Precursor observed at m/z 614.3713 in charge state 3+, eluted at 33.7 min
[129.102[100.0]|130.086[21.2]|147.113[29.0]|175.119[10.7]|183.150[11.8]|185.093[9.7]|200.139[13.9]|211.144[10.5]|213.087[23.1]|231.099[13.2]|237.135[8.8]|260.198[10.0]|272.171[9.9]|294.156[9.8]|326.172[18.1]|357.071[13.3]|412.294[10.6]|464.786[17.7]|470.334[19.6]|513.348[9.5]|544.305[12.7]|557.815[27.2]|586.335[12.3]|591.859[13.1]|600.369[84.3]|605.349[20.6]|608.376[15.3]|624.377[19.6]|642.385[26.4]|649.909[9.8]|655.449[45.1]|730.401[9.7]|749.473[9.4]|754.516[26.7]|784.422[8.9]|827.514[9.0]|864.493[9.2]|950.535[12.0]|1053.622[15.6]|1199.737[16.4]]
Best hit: ETLAKVPPNHVGKPLLK [high]
Modifications: none
Elemental formula: C85H145N23O22
Backbone bonds with an ion: 10 of 16
Species: Mus musculus
Residues the ladder does not order: E1-T2, A4-K5, P7-N9, G12-K13, P14-L15
Fragment matches:
* 147.113 = y1
* 260.198 = y2
* 470.334 = y4
* 655.449 = y6
* 754.516 = y7
* 1199.737 = y11
* 600.369 = y11 2+
* 649.909 = y12 2+
* 749.473 = y14 2+
* 231.099 = b2
* 642.385 = b6
* 950.535 = b9
* 544.305 = b10 2+
* 129.102 = y1-H2O
* 130.086 = y1-NH3
* 591.859 = y11-NH3 2+
* 213.087 = b2-H2O
* 326.172 = b3-H2O
* 624.377 = b6-H2O
* 608.376 = p-H2O 3+
* 183.150 = int(PL-CO)
* 200.139 = int(AK)
* 211.144 = int(PL)
* 237.135 = int(HV)
* 294.156 = int(HVG)
* 412.294 = int(LAKV)

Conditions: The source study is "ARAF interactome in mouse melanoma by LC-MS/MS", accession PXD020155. Derived from Mus musculus. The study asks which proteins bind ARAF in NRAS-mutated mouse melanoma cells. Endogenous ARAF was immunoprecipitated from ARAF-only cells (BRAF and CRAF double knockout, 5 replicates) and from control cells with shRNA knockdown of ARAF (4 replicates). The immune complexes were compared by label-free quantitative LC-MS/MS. Sample details: strain: NRAS-mutated mouse melanoma cells; material: cultured melanoma cells; medium: HAM F-12 with 10% fetal bovine serum; extract: anti-ARAF immunoprecipitation, on-bead tryptic digest. Digestion of the proteins employed trypsin. Tandem mass spectra were obtained on Q Exactive HF-X by means of HCD fragmentation.